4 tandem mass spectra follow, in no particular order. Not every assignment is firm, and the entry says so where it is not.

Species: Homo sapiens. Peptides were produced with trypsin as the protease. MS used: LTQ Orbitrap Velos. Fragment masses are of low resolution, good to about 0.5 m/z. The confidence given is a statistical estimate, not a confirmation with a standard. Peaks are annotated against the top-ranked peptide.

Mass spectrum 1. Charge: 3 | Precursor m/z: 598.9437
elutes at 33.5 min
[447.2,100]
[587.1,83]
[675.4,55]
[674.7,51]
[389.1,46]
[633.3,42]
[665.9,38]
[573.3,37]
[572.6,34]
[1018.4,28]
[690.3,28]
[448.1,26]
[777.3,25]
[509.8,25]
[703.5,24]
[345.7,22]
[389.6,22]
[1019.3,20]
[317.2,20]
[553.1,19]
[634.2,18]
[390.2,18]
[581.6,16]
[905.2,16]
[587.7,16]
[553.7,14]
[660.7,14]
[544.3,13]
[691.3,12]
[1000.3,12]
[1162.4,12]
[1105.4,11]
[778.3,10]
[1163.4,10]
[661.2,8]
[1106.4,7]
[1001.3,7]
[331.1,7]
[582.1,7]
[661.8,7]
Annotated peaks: 317.2: b7++ | 331.1: y6++ | 544.3: y11-H2O++ | 553.1: y11++ | 581.6: y12++ | 633.3: b7 | 634.2: b7 isotope | 690.3: b8 | 691.3: b8 isotope | 905.2: y9 | 1105.4: y11 | 1106.4: y11 isotope | 1162.4: y12 | 1163.4: y12 isotope
Top candidate: TGTTGQSGAESGTTEPSAR, probability 0.60

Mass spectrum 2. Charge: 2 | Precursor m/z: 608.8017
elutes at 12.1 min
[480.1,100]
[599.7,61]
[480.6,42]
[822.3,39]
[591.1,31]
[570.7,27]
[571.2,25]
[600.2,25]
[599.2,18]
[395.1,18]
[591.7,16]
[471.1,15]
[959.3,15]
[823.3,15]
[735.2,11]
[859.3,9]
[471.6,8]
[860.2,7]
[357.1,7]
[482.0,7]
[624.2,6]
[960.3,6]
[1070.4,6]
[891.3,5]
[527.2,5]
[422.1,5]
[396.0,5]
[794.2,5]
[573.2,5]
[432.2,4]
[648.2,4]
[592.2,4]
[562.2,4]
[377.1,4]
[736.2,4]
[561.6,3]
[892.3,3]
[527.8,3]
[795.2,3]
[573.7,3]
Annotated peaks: 432.2: y3 | 471.1: b4 | 480.1: y8++ | 599.7: precursor-H2O++ | 859.3: y7 | 1070.4: b9
Top candidate: [Gln->pyro-Glu]-QM[Oxidation]VIENAREK, probability 0.95
Mass error: -2.4 ppm
Intensity explained: 33%

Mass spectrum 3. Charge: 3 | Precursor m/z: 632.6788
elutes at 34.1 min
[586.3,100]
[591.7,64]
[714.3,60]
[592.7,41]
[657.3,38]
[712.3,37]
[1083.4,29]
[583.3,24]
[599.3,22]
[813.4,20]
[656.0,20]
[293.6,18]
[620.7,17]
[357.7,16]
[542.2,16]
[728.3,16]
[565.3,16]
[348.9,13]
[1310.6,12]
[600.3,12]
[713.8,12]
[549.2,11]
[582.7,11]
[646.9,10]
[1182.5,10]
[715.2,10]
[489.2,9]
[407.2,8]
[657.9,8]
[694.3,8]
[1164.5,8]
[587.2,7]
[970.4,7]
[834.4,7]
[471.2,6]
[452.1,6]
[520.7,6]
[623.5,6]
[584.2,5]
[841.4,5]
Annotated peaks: none made
Top candidate: unassigned

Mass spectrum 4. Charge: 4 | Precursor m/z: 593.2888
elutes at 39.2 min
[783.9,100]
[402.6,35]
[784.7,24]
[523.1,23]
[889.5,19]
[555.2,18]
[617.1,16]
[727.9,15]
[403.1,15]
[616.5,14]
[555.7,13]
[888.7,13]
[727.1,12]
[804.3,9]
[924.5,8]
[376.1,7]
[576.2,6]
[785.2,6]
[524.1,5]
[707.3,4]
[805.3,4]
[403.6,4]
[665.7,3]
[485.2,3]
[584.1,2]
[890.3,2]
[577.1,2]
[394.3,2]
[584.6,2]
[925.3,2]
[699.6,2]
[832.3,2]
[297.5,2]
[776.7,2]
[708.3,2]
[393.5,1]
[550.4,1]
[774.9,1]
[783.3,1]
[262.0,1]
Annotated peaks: none made
Top candidate: unassigned